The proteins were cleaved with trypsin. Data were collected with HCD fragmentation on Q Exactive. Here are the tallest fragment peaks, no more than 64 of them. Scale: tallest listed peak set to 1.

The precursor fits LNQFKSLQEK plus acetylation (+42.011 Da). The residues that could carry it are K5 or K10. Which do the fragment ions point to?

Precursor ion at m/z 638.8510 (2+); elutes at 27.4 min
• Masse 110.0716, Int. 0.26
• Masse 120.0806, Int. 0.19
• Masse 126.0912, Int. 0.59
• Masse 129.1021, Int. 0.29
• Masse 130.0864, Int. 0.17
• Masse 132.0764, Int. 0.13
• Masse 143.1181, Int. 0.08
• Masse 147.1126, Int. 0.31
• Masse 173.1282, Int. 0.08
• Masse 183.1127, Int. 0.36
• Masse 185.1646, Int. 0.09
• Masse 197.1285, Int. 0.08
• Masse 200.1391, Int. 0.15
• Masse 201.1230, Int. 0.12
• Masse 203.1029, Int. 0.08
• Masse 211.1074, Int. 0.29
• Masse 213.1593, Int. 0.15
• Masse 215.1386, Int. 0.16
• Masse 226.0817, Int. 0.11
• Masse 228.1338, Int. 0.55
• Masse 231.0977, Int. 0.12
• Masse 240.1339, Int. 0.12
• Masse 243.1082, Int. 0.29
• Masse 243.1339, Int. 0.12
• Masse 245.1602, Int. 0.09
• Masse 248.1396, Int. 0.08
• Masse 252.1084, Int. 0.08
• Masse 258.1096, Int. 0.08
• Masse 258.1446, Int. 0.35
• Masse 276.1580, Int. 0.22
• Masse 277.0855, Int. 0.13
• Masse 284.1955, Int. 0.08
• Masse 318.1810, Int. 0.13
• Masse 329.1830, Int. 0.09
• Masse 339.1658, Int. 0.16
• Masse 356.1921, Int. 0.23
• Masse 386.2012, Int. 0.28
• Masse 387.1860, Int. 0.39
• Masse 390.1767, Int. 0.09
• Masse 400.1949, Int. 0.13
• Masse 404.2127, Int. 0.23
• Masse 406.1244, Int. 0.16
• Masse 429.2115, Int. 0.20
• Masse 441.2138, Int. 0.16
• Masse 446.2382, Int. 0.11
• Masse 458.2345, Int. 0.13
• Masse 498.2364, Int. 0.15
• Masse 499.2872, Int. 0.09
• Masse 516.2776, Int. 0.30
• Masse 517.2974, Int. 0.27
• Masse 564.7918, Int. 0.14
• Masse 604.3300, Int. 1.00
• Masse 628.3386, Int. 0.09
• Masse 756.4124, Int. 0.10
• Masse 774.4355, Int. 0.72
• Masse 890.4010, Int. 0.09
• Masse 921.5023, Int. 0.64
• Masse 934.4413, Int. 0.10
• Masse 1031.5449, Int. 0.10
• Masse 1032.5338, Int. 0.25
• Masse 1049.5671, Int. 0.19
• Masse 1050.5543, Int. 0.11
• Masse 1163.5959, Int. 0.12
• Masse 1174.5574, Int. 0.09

The site is K5, that is, LNQFK[+42.0106]SLQEK. K5 accounts for y1 at 147.1126, y4 at 517.2974 and y5 at 604.3300, which K10 cannot do.

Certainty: strong
Ions assigned:
imm F	120.08
imm K(ac)-17	126.09
y1-18	129.10
y1-17	130.09
imm K(ac)	143.12
y1	147.11
internal-SL-28	173.13
internal-SL-18	183.11
a2	200.14
internal-SL	201.12
b2-17	211.11
b2	228.13
internal-NQ	243.11
internal-QE	258.11
y2-18	258.14
y2	276.16
internal-FK[+42.0106]	318.18
internal-SLQ	329.18
b3-17	339.17
b3	356.19
y3-18	386.20
y3-17	387.19
internal-NQF	390.18
y3	404.21
internal-QFK[+42.0106]	446.24
y4-18	499.29
y8-18^2+	516.28
y4	517.30
y5	604.33
y6	774.44
y7	921.50
y8-18	1031.54
y8-17	1032.53
y8	1049.57
y9	1163.60